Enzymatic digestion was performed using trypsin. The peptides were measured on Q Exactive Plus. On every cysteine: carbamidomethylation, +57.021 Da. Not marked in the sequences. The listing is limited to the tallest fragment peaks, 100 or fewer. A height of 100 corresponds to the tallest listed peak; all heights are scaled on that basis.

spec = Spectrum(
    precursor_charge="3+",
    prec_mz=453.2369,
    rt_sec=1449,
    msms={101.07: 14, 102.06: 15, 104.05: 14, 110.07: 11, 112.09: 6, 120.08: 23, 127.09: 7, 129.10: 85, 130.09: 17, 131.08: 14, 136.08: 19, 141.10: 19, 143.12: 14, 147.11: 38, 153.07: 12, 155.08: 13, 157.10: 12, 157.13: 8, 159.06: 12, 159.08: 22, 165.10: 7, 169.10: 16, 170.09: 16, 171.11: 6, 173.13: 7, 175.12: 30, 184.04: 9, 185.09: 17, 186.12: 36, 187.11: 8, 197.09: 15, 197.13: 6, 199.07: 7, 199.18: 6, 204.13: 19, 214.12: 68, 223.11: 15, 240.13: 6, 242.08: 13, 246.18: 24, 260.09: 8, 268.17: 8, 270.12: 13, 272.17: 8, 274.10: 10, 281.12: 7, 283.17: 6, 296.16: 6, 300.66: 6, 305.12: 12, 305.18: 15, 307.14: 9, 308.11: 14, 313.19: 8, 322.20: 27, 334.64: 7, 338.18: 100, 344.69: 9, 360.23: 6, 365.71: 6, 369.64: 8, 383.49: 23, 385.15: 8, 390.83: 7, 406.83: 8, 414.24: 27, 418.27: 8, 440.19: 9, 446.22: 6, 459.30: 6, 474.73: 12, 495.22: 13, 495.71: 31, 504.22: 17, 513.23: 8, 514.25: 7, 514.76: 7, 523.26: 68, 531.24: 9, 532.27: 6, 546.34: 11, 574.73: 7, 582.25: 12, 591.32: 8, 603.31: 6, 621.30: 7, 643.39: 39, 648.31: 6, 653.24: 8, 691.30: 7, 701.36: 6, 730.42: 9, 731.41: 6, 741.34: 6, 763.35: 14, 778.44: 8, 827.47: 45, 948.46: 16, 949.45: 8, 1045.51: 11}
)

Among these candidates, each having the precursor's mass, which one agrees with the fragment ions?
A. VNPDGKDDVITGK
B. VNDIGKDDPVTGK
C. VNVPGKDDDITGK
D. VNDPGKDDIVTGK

Candidate C, VNVPGKDDDITGK.

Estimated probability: 99%
Ion assignments: 147.11 (y1), 204.13 (y2), 305.18 (y3), 418.27 (y4), 648.31 (y6), 763.35 (y7), 446.22 (y8++), 948.46 (y9), 474.73 (y9++), 1045.51 (y10), 523.26 (y10++), 214.12 (b2), 313.19 (b3), 129.10 (y1-H2O), 130.09 (y1-NH3), 187.11 (y2-NH3), 514.25 (y10-H2O++), 621.30 (y12-NH3++), 197.09 (b2-NH3), 296.16 (b3-NH3), 186.12 (a2), 283.17 (int PGK), 513.23 (int PGKDD)